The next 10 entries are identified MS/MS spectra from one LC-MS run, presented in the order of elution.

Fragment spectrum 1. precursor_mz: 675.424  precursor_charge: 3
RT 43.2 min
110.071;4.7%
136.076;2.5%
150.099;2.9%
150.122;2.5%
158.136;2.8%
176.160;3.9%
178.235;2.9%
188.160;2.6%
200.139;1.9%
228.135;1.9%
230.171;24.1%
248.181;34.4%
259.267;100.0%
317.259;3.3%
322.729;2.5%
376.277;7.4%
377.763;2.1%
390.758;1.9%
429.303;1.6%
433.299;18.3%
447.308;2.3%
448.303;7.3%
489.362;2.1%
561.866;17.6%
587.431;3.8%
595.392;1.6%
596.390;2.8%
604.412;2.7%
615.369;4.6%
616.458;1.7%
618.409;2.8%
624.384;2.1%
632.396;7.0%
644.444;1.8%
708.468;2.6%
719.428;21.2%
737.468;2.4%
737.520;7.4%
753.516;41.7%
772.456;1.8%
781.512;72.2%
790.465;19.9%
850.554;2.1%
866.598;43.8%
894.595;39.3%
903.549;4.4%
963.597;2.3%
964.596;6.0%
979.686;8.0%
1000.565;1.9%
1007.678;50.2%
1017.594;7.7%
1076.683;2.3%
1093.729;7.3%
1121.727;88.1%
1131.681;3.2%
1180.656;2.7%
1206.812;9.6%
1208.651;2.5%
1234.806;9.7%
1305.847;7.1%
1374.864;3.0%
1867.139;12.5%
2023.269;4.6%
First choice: [TMT6plex]-K[TMT6plex]GHIINIASQAGK[TMT6plex], probability 0.99
Modifications: a TMT 6/10/11-plex tag on the N-terminus, a TMT 6/10/11-plex tag on K1 and a TMT 6/10/11-plex tag on K13
Molecular formula: C82[13C]12H161N22[15N]3O23
Neutral mass: 2023.250 Da
Explained peaks: 110.07 (Imm-H) | 200.14 (IN-CO internal) | 228.14 (IN internal) | 230.17 (tag ion) | 322.73 (b2^2) | 376.28 (y1) | 433.30 (y2) | 587.43 (b1) | 615.37 (y4-NH3) | 616.46 (a2) | 632.40 (y4) | 719.43 (y5) | 753.52 (a3) | 772.46 (y6-H2O) | 781.51 (b3) | 790.47 (y6) | 866.60 (a4) | 894.60 (b4) | 903.55 (y7) | 979.69 (a5) | 1000.57 (y8-NH3) | 1007.68 (b5) | 1017.59 (y8) | 1093.73 (a6) | 1121.73 (b6) | 1206.81 (a7) | 1234.81 (b7) | 1305.85 (b8) | 1374.86 (b9-H2O)

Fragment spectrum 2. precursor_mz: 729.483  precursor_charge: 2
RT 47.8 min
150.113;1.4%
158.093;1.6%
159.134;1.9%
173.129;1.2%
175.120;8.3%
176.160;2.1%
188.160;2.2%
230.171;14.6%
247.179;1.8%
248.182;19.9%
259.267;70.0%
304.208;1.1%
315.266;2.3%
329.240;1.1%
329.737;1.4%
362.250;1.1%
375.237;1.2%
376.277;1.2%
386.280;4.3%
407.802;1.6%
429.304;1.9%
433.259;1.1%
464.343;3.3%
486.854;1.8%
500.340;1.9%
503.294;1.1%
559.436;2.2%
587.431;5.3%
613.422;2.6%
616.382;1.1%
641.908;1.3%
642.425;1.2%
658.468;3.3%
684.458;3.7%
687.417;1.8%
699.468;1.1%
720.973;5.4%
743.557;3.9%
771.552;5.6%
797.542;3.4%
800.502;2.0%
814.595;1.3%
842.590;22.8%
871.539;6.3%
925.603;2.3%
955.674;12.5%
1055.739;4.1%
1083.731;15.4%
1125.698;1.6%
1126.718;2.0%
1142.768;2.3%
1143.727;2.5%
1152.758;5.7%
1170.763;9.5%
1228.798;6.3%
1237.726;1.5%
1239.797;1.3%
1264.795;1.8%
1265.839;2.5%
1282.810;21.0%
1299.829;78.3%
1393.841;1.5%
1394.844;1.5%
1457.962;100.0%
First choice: [TMT6plex]-K[TMT6plex]ALAIQSLR, probability 0.99
Modifications: a TMT 6/10/11-plex tag on the N-terminus and a TMT 6/10/11-plex tag on K1
Molecular formula: C60[13C]8H122N16[15N]2O16
Neutral mass: 1456.951 Da
Explained peaks: 158.09 (y1-NH3) | 175.12 (y1) | 230.17 (tag ion) | 375.24 (y3) | 503.29 (y4) | 559.44 (a1) | 587.43 (b1) | 616.38 (y5) | 642.43 (b8^2) | 658.47 (b2) | 687.42 (y6) | 720.97 (prec-NH3^2) | 743.56 (a3) | 771.55 (b3) | 800.50 (y7) | 814.60 (a4) | 842.59 (b4) | 871.54 (y8) | 955.67 (b5) | 1055.74 (a6) | 1083.73 (b6) | 1142.77 (a7) | 1152.76 (b7-H2O) | 1170.76 (b7) | 1265.84 (b8-H2O) | 1457.96 (prec)

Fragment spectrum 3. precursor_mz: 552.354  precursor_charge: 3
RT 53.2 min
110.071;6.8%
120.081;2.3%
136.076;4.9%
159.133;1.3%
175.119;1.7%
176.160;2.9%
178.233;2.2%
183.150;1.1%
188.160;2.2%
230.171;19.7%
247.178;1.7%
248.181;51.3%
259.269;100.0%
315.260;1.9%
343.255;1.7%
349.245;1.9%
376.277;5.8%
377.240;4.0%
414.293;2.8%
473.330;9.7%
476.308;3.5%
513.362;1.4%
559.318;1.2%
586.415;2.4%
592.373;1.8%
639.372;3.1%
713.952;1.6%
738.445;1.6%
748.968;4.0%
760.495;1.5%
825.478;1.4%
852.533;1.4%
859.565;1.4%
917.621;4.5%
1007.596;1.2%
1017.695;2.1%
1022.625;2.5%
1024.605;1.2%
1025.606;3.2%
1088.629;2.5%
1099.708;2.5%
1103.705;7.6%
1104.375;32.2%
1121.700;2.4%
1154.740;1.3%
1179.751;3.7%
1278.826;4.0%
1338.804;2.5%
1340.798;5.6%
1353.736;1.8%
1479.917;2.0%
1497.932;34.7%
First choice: [TMT6plex]-FVYVSK[TMT6plex]PK[TMT6plex], probability 0.90
Modifications: a TMT 6/10/11-plex tag on the N-terminus, a TMT 6/10/11-plex tag on K6 and a TMT 6/10/11-plex tag on K8
Molecular formula: C72[13C]12H134N13[15N]3O17
Neutral mass: 1654.040 Da
Explained peaks: 120.08 (Imm-F) | 136.08 (Imm-Y) | 230.17 (tag ion) | 349.25 (a1) | 376.28 (y1) | 377.24 (b1) | 473.33 (y2) | 476.31 (b2) | 639.37 (b3) | 738.45 (b4) | 825.48 (b5) | 917.62 (y4) | 1179.75 (y6) | 1278.83 (y7)

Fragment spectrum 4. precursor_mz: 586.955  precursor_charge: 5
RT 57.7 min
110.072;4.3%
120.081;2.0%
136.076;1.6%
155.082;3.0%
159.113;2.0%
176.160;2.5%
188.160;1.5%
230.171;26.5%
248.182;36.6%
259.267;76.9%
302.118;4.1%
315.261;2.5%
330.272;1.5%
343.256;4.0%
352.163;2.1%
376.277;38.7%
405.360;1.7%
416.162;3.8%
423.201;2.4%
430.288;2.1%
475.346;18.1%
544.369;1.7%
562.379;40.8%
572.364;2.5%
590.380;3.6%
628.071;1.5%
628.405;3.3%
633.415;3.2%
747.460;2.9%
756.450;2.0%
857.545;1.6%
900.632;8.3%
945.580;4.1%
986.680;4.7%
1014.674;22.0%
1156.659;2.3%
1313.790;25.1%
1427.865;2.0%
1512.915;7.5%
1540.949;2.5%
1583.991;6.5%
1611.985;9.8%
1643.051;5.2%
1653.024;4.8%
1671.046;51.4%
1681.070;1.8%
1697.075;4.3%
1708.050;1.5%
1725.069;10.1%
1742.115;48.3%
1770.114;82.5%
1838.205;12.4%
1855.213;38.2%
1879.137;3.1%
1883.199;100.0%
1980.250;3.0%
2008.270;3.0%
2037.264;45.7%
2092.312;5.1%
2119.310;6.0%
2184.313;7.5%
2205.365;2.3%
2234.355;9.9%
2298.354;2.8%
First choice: [TMT6plex]-ISIK[TMT6plex]NPSDK[TMT6plex]VLPGM[Oxidation]NASVK[TMT6plex], probability 0.99
Modifications: a TMT 6/10/11-plex tag on the N-terminus, a TMT 6/10/11-plex tag on K4, a TMT 6/10/11-plex tag on K9, oxidation on M14 and a TMT 6/10/11-plex tag on K19
Molecular formula: C119[13C]16H232N28[15N]4O36S
Neutral mass: 2929.739 Da
Explained peaks: 155.08 (PG internal) | 230.17 (tag ion) | 302.12 (PGM[Oxidation] internal) | 315.26 (a1) | 343.26 (b1) | 376.28 (y1) | 416.16 (PGM[Oxidation]N internal) | 430.29 (b2) | 475.35 (y2) | 544.37 (y3-H2O) | 562.38 (y3) | 572.36 (DK[TMT6plex]V internal) | 628.41 (b11^3) | 633.42 (y4) | 747.46 (y5) | 756.45 (PSDK[TMT6plex]V internal) | 900.63 (b4) | 986.68 (a5) | 1014.67 (b5) | 1313.79 (b8) | 1643.05 (a9) | 1653.02 (b9-H2O) | 1671.05 (b9) | 1742.12 (a10) | 1770.11 (b10) | 1855.21 (a11) | 1883.20 (b11) | 1980.25 (b12) | 2037.26 (b13) | 2184.31 (b14) | 2234.36 (b15-CH4SO) | 2298.35 (b15)

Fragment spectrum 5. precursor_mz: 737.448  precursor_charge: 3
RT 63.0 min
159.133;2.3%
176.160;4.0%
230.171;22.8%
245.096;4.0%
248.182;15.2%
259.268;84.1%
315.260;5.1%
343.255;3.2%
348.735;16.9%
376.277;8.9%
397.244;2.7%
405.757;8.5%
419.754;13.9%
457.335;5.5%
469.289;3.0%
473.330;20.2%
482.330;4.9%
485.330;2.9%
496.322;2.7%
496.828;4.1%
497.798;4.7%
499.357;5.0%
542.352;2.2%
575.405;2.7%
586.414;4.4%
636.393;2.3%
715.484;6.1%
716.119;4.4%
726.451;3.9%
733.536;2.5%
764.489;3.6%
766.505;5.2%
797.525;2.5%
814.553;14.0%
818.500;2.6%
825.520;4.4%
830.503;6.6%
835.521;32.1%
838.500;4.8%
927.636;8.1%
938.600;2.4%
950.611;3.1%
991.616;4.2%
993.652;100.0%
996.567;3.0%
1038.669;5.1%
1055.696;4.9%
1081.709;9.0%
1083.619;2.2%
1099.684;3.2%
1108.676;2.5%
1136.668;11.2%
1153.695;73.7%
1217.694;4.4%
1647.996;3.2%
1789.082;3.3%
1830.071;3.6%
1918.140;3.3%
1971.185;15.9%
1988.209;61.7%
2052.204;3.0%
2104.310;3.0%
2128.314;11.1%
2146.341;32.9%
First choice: [TMT6plex]-IRPFVLM[Oxidation]DPYK[TMT6plex]K[TMT6plex], probability 0.99
Modifications: a TMT 6/10/11-plex tag on the N-terminus, oxidation on M7, a TMT 6/10/11-plex tag on K11 and a TMT 6/10/11-plex tag on K12
Molecular formula: C96[13C]12H175N20[15N]3O23S
Neutral mass: 2209.322 Da
Explained peaks: 230.17 (tag ion) | 315.26 (a1) | 343.26 (b1) | 376.28 (y1) | 482.33 (b2-NH3) | 499.36 (b2) | 716.12 (prec-CH4SO^3) | 726.45 (b4-NH3) | 733.54 (y2) | 825.52 (b5-NH3) | 938.60 (b6-NH3) | 993.65 (y4) | 1038.67 (b7-CH4SO) | 1108.68 (y5) | 1153.70 (b8-CH4SO) | 1217.69 (b8) | 1648.00 (y10-CH4SO)

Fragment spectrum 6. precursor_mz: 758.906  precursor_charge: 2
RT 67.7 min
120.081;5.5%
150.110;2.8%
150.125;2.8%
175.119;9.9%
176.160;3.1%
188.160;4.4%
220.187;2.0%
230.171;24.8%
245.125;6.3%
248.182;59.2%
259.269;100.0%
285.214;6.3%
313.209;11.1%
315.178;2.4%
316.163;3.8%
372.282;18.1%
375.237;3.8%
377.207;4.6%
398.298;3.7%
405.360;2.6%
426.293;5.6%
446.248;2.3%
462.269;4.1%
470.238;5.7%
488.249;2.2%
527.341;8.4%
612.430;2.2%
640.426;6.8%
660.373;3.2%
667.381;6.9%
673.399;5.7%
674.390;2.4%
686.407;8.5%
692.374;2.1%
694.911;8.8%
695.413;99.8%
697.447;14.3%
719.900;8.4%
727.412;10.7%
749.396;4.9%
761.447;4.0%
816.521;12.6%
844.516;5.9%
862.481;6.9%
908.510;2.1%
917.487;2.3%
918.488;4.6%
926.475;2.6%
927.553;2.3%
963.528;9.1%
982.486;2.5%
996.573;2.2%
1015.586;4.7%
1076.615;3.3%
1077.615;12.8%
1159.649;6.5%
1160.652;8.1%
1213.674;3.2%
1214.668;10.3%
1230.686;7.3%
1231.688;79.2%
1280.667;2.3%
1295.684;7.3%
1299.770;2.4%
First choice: [TMT6plex]-M[Oxidation]ITLGFM[Oxidation]SLSR, probability 0.90
Modifications: a TMT 6/10/11-plex tag on the N-terminus, oxidation on M1 and oxidation on M7
Molecular formula: C63[13C]4H114N15[15N]O19S2
Neutral mass: 1515.797 Da
Explained peaks: 120.08 (Imm-F) | 175.12 (y1) | 230.17 (tag ion) | 245.13 (y2-NH3) | 375.24 (y3) | 377.21 (b1) | 426.29 (b2-CH4SO) | 462.27 (y4) | 527.34 (b3-CH4SO) | 640.43 (b4-CH4SO) | 686.41 (b4-H2O) | 692.37 (y6-CH4SO) | 697.45 (b5-CH4SO) | 749.40 (y7-CH4SO) | 761.45 (b5) | 844.52 (b6-CH4SO) | 862.48 (y8-CH4SO) | 908.51 (b6) | 926.48 (y8) | 963.53 (y9-CH4SO) | 1076.62 (y10-CH4SO)

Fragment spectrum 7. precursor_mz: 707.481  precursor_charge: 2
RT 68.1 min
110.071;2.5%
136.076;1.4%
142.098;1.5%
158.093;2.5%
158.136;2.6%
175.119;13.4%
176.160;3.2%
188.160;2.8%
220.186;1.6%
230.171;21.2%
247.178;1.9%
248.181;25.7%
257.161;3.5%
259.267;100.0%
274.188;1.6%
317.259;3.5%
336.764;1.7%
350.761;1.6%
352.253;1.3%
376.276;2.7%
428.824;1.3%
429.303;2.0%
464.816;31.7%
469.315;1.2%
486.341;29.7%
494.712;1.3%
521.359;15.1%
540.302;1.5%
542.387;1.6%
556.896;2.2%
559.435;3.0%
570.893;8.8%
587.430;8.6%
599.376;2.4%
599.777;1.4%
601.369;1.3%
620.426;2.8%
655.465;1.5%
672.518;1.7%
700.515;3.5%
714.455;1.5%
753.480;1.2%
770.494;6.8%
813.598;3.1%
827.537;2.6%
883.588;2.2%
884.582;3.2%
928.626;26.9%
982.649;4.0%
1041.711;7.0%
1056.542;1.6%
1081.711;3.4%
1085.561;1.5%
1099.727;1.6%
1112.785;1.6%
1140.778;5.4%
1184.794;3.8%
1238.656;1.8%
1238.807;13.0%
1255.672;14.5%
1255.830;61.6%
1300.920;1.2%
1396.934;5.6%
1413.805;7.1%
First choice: [TMT6plex]-K[TMT6plex]LIDLVVR, probability 0.99
Modifications: a TMT 6/10/11-plex tag on the N-terminus and a TMT 6/10/11-plex tag on K1
Molecular formula: C60[13C]8H122N14[15N]2O15
Neutral mass: 1412.947 Da
Explained peaks: 158.09 (y1-NH3) | 175.12 (y1) | 230.17 (tag ion) | 257.16 (y2-NH3) | 274.19 (y2) | 464.82 (b4^2) | 469.32 (y4-NH3) | 486.34 (y4) | 521.36 (b5^2) | 559.44 (a1) | 570.89 (b6^2) | 587.43 (b1) | 601.37 (y5) | 620.43 (b7^2) | 672.52 (a2) | 700.52 (b2) | 714.46 (y6) | 813.60 (b3) | 827.54 (y7) | 928.63 (b4) | 1041.71 (b5) | 1112.79 (a6) | 1140.78 (b6)

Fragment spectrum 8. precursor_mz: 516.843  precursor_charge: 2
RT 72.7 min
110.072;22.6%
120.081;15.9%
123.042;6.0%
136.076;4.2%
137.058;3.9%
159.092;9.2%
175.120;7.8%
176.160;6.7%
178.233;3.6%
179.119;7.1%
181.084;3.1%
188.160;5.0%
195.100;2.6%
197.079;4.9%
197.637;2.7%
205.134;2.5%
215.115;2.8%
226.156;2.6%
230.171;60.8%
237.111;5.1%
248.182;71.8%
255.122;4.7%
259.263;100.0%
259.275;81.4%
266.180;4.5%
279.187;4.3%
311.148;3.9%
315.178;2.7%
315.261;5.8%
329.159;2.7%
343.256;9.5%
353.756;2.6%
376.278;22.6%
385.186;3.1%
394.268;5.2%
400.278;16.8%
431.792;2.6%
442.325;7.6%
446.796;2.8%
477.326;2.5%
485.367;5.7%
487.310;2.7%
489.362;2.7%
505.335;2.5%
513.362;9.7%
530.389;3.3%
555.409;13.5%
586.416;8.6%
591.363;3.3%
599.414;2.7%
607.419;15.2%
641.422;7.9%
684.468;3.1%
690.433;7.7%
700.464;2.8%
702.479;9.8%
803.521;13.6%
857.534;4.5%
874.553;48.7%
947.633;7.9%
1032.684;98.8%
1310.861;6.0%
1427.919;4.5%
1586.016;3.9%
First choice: [TMT6plex]-IVLFVGR, probability 0.90
Modifications: a TMT 6/10/11-plex tag on the N-terminus
Molecular formula: C47[13C]4H86N11[15N]O10
Neutral mass: 1031.671 Da
Explained peaks: 120.08 (Imm-F) | 175.12 (y1) | 215.12 (y2-NH3) | 230.17 (tag ion) | 315.26 (a1) | 343.26 (b1) | 442.33 (b2) | 555.41 (b3) | 591.36 (y5) | 684.47 (b4-H2O) | 690.43 (y6) | 702.48 (b4) | 1032.68 (prec)

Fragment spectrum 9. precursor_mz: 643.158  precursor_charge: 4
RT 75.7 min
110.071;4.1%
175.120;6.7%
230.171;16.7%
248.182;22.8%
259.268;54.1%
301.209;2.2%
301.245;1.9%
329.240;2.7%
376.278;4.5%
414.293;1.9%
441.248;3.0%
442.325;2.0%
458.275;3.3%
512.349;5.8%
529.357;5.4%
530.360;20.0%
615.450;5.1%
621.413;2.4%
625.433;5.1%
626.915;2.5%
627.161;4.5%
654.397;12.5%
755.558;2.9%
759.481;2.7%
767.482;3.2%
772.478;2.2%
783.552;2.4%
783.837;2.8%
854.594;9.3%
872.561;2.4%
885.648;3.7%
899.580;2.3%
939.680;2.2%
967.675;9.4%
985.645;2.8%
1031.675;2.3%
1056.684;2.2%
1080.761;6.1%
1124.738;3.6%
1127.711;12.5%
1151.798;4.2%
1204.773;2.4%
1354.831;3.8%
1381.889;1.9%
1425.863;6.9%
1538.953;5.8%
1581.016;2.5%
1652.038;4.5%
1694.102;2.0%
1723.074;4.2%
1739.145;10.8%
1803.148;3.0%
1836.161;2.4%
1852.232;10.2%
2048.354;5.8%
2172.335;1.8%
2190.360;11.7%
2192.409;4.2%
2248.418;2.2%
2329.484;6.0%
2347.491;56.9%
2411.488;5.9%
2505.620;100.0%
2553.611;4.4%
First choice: [TMT6plex]-M[Oxidation]K[TMT6plex]IALIATEK[TMT6plex]LPVPSVR, probability 0.99
Modifications: a TMT 6/10/11-plex tag on the N-terminus, oxidation on M1, a TMT 6/10/11-plex tag on K2 and a TMT 6/10/11-plex tag on K10
Molecular formula: C109[13C]12H212N25[15N]3O29S
Neutral mass: 2568.603 Da
Explained peaks: 175.12 (y1) | 230.17 (tag ion) | 441.25 (y4-NH3) | 458.28 (y4) | 627.16 (prec-CH4SO^4) | 654.40 (y6) | 767.48 (y7) | 783.55 (b3-CH4SO) | 854.59 (b4-CH4SO) | 967.68 (b5-CH4SO) | 1031.68 (b5) | 1056.68 (b13^2) | 1080.76 (b6-CH4SO) | 1124.74 (y8) | 1151.80 (b7-CH4SO) | 1354.83 (y10) | 1381.89 (b9-CH4SO) | 1425.86 (y11) | 1538.95 (y12) | 1652.04 (y13) | 1723.07 (y14) | 1739.15 (b10-CH4SO) | 1803.15 (b10) | 1836.16 (y15) | 1852.23 (b11-CH4SO) | 2048.35 (b13-CH4SO)

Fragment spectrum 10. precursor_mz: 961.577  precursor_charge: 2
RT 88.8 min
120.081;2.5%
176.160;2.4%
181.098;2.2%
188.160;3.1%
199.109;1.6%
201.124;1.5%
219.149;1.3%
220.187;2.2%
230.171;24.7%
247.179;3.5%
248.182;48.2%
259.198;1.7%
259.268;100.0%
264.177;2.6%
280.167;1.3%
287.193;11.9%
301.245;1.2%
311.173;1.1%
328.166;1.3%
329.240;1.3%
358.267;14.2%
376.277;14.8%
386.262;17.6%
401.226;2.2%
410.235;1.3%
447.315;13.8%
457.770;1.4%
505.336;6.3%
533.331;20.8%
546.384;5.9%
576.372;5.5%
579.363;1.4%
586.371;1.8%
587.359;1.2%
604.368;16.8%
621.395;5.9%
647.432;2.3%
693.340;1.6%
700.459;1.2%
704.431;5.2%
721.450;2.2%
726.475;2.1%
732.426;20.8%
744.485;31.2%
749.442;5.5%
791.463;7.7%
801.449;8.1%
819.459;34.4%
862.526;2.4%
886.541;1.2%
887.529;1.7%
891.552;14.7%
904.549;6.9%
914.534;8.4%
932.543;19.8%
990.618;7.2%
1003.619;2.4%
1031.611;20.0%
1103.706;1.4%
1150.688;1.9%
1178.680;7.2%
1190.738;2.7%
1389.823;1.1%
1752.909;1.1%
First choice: [TMT6plex]-GVFAQSIVFPTVAK[TMT6plex], probability 0.99
Modifications: a TMT 6/10/11-plex tag on the N-terminus and a TMT 6/10/11-plex tag on K14
Molecular formula: C86[13C]8H150N18[15N]2O22
Neutral mass: 1921.139 Da
Explained peaks: 120.08 (Imm-F) | 181.10 (PT-H2O internal) | 199.11 (PT internal) | 201.12 (SI internal) | 230.17 (tag ion) | 259.20 (a1) | 287.19 (b1) | 358.27 (a2) | 376.28 (y1) | 386.26 (b2) | 447.32 (y2) | 505.34 (a3) | 533.33 (b3) | 546.38 (y3) | 576.37 (a4) | 587.36 (y9-NH3^2) | 604.37 (b4) | 647.43 (y4) | 704.43 (a5) | 726.48 (y5-H2O) | 732.43 (b5) | 744.49 (y5) | 791.46 (a6) | 801.45 (b6-H2O) | 819.46 (b6) | 891.55 (y6) | 904.55 (a7) | 914.53 (b7-H2O) | 932.54 (b7) | 990.62 (y7) | 1003.62 (a8) | 1031.61 (b8) | 1103.71 (y8) | 1150.69 (a9) | 1178.68 (b9) | 1190.74 (y9)

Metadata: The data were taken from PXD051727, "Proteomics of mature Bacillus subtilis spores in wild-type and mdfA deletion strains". The sample was obtained from Bacillus subtilis PY79. Experimental condition: strain: PY79; material: mature spores; extract: high pH reversed-phase peptide fraction; fraction: 8. The protease used was trypsin. The measurements were made on Orbitrap Fusion.